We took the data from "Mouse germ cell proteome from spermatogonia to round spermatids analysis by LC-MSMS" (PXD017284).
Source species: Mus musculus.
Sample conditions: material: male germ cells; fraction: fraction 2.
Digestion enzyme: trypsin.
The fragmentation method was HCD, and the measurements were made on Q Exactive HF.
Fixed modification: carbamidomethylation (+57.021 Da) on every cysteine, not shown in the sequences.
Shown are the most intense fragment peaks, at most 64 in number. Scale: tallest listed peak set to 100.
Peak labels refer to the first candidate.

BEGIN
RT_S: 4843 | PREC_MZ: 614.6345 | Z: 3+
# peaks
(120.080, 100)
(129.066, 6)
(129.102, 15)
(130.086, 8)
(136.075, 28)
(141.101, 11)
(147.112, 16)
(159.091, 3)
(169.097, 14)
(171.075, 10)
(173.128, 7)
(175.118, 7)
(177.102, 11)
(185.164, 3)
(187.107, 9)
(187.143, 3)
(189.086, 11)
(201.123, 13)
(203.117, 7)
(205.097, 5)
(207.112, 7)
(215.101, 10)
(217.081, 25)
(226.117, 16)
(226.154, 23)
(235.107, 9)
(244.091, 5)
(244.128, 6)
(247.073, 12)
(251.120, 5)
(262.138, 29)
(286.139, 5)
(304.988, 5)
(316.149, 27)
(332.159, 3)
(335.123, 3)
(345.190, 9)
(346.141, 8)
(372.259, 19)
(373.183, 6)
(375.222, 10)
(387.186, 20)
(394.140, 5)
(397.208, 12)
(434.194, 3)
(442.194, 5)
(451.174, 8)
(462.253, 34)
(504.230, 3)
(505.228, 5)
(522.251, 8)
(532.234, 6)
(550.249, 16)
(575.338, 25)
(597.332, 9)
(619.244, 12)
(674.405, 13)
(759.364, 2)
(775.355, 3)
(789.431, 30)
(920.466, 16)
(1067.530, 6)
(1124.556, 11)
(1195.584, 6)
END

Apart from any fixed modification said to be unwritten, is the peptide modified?
The answer is no.

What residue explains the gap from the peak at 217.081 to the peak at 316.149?
The separation is 99.068, consistent with valine (V) at residue mass 99.068.

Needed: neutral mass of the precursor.
From (m/z − 1.00728) × 3 we get 1840.882 Da.

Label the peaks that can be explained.
147.112 = y(1); 262.138 = y(2); 375.222 = y(3); 462.253 = y(4); 575.338 = y(5); 674.405 = y(6); 789.431 = y(7); 920.466 = y(8); 1067.530 = y(9); 1124.556 = y(10); 1195.584 = y(11); 217.081 = b(2); 316.149 = b(3); 387.186 = b(4); 550.249 = b(5); 775.355 = b(8); 129.102 = y(1)-H2O; 130.086 = y(1)-NH3; 244.128 = y(2)-H2O; 532.234 = b(5)-H2O; 189.086 = a(2); 522.251 = a(5); 129.066 = int(AG); 141.101 = int(PA-CO); 169.097 = int(PA); 173.128 = int(IS-CO); 177.102 = int(GF-CO); 187.107 = int(DV-CO); 201.123 = int(IS); 205.097 = int(GF); 207.112 = int(AY-CO); 215.101 = int(DV); 226.117 = int(PAG); 235.107 = int(AY); 247.073 = int(MD); 286.139 = int(DVA); 332.159 = int(AYP); 346.141 = int(MDV); 373.183 = int(PAGF); 394.140 = int(FMD); 120.080 = imm(F); 136.075 = imm(Y)

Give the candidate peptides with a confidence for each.
TDVAYPAGFMDVISIDK
Posterior probability: 99%

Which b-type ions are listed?
b2, b3, b4, b5 and b8.